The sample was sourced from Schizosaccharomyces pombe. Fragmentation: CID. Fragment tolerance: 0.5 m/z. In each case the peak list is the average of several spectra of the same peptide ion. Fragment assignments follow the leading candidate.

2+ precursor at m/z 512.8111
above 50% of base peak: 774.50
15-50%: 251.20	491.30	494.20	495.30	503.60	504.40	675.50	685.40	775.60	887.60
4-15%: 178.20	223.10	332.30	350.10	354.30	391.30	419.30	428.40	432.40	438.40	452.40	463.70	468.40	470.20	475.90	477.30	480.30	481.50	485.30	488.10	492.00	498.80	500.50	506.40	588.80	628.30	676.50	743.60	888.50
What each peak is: y6 (675.50); y7 +V (774.50); y8 +L (887.60); b2 +HL (251.20); b3 +V (350.10); b3-18 (332.30); b4-18 (419.30); a2 (223.10); precursor-18^2+ (503.60); y6 13C (676.50); y7 13C (775.60); y8 13C (888.50)
Match: HLVSLQSLK - 99%
Modifications: none
Formula: C46H81N13O13
Calculated monoisotopic mass: 1023.6077 Da
Intensity explained: 54%
Bonds covered: 3 of 8
Source protein: Midasin (mdn1, O94248)
Species: Schizosaccharomyces pombe
Residues the ladder does not order: S4-K9